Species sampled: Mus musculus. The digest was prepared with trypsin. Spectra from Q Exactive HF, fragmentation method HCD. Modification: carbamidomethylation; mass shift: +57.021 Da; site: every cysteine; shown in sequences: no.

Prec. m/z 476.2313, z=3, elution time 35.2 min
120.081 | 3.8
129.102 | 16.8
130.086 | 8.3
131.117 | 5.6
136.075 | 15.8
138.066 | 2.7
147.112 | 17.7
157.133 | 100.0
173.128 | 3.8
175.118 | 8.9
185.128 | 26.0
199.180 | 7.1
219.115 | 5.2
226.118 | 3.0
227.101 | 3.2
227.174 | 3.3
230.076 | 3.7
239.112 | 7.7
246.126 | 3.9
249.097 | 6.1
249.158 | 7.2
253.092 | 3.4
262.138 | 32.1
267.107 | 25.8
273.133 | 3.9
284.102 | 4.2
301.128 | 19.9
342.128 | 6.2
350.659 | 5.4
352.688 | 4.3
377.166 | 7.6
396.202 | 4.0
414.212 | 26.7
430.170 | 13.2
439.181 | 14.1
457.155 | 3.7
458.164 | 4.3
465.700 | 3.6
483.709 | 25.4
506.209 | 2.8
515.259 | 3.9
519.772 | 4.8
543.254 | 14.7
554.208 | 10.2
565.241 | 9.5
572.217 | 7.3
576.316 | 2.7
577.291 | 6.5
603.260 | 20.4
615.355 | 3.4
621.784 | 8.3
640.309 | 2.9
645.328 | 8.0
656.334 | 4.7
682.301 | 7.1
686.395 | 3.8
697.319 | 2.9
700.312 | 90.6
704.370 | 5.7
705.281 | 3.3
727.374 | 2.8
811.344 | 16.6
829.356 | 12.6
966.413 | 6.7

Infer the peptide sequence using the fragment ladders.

The precursor, m/z 476.2313 with charge state 3+, has neutral mass 1425.672 Da.

Beginning at water plus a proton (19.018), read the y ions from the C-terminus:
y1 147.112: +128.094 = K
y2 262.138: +115.026 = D
y3 377.166: +115.028 = D
y4 506.209: +129.043 = E
y5 603.260: +97.051 = P
y6 700.312: +97.052 = P
y7 829.356: +129.044 = E
y8 966.413: +137.057 = H
From the last y ion to the whole peptide (MH+): 460.27 = a gap of unknown composition

b series, reading in from the N-terminus, initial value a proton (1.007):
b2 185.128: +184.121 = a gap (could be A + L/I, in either order)
b(n) 727.374: +542.246 = a gap of unknown composition

b 185.128 plus y 966.413 differs from the neutral mass plus two protons by 276.15 = a gap (could be L/I + Y, in either order)

Sequence with mass gaps: <184.121><276.15>HEPPEDDK.

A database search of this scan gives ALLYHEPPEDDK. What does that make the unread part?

The gap of 184.121 is AL, calculated 184.121.
The gap of 276.15 is LY, calculated 276.147.
Total: 1425.678 Da calculated, 1425.672 Da from the precursor.

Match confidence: secure
Assigned peaks: 157.133: a2 | 700.312: y6 | 262.138: y2 | 414.212: internal-LYH | 185.128: b2 | 267.107: internal-HE | 483.709: y8 2+ | 603.260: y5 | 301.128: internal-YH | 147.112: y1 | 129.102: y1-H2O | 811.344: y7-H2O | 136.075: imm. Y | 543.254: internal-LYHE | 439.181: internal-PPED | 430.170: internal-YHE | 829.356: y7 | 554.208: internal-PPEDD | 565.241: y9 2+ | 621.784: y10 2+ | 130.086: y1-NH3 | 239.112: internal-HE-CO | 377.166: y3 | 682.301: y6-H2O | 199.180: internal-LL-CO | 966.413: y8 | 342.128: internal-PED | 249.097: internal-HE-H2O | 350.659: y6 2+ | 273.133: internal-YH-CO | 457.155: internal-PEDD | 227.174: internal-LL | 227.101: internal-EP | 506.209: y4 | 727.374: b6